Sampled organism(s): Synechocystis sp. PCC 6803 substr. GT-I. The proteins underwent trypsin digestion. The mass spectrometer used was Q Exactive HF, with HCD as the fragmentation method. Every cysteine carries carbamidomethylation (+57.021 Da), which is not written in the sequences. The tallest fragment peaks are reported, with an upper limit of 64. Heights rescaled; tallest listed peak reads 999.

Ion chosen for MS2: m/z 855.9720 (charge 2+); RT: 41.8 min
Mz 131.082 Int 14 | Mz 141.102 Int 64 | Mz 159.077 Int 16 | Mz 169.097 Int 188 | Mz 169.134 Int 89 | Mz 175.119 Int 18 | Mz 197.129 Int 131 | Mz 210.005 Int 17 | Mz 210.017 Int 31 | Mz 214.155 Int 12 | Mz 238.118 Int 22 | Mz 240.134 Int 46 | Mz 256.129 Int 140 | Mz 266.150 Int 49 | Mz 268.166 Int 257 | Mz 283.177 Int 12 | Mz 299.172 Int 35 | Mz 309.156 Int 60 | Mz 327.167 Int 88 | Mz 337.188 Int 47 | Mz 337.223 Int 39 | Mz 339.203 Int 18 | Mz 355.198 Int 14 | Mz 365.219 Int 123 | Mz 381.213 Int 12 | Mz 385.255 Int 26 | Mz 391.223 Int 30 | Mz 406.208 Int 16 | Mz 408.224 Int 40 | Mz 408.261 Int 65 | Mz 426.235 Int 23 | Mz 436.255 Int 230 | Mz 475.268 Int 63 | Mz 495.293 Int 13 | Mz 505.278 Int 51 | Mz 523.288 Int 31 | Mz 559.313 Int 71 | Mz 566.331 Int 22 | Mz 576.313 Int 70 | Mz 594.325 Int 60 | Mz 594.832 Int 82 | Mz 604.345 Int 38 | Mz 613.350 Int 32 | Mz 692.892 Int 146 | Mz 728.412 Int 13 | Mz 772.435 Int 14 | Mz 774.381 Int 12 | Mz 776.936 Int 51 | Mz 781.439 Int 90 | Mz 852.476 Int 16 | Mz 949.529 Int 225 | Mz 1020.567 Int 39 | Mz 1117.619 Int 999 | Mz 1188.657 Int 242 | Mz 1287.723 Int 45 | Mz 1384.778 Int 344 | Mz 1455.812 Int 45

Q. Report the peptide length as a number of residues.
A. Residues: 18.

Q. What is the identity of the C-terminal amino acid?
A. Residue: arginine (R).

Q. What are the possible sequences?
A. SAPAPVAPAPAPAPMPIR (prob. 0.99)

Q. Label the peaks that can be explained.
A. 131.082 -> a2 | 141.102 -> int. AP-CO | 159.077 -> b2 | 169.097 -> int. AP | 169.134 -> int. PV-CO | 175.119 -> y1 | 197.129 -> int. PV | 238.118 -> b3-H2O | 240.134 -> int. APA | 256.129 -> b3 | 266.150 -> int. PAP | 268.166 -> int. APV | 299.172 -> a4 | 309.156 -> b4-H2O | 327.167 -> b4 | 337.188 -> int. APAP | 339.203 -> int. APVA | 365.219 -> int. PAPV | 385.255 -> y3 | 406.208 -> b5-H2O | 436.255 -> int. PAPVA | 475.268 -> y9²⁺ | 495.293 -> a6 | 505.278 -> b6-H2O | 523.288 -> b6 | 559.313 -> y11²⁺ | 566.331 -> a7 | 576.313 -> b7-H2O | 594.325 -> b7 | 594.832 -> y12²⁺ | 613.350 -> y5 | 692.892 -> y14²⁺ | 728.412 -> y15²⁺ | 776.936 -> y16²⁺ | 781.439 -> y7 | 852.476 -> y8 | 949.529 -> y9 | 1020.567 -> y10 | 1117.619 -> y11 | 1188.657 -> y12 | 1287.723 -> y13 | 1384.778 -> y14 | 1455.812 -> y15

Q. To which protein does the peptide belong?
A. Sll1338 protein (sll1338, P74534), residues 167 to 184.